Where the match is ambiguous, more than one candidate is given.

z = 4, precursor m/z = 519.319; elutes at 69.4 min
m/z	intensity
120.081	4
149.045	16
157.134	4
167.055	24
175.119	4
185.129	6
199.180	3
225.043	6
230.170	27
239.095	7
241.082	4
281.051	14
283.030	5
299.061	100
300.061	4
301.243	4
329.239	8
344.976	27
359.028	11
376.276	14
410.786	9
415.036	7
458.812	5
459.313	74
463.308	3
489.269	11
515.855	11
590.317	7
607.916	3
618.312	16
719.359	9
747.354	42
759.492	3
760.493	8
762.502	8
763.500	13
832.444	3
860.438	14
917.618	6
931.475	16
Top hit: (+229.16)-VC(+57.02)EEIAIIPSK(+229.16)K(+229.16)
Assignment confidence: 0.99
Mods: a TMT 6/10/11-plex tag on the N-terminus, carbamidomethylation on C2, a TMT 6/10/11-plex tag on K11 and a TMT 6/10/11-plex tag on K12
Theoretical neutral mass: 2073.2476 Da
Share of listed intensity explained: 51%
Bonds covered: 10 of 11
Protein's organism: Mus musculus
Stretches of unproven order: S10-K11
Explained peaks:
m/z 376.276: y1
m/z 410.786: y3²⁺
m/z 917.618: y4
m/z 459.313: y4²⁺
m/z 515.855: y5²⁺
m/z 607.916: y7²⁺
m/z 329.239: b1
m/z 489.269: b2
m/z 618.312: b3
m/z 747.354: b4
m/z 860.438: b5
m/z 931.475: b6
m/z 301.243: a1
m/z 590.317: a3
m/z 719.359: a4
m/z 832.444: a5
m/z 157.134: internal-IA-CO
m/z 185.129: internal-IA
m/z 230.170: cleaved tag

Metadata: The material is from Mus musculus. The sample: material: liver. Protein digestion was performed with trypsin. Analysis was carried out on Q Exactive HF.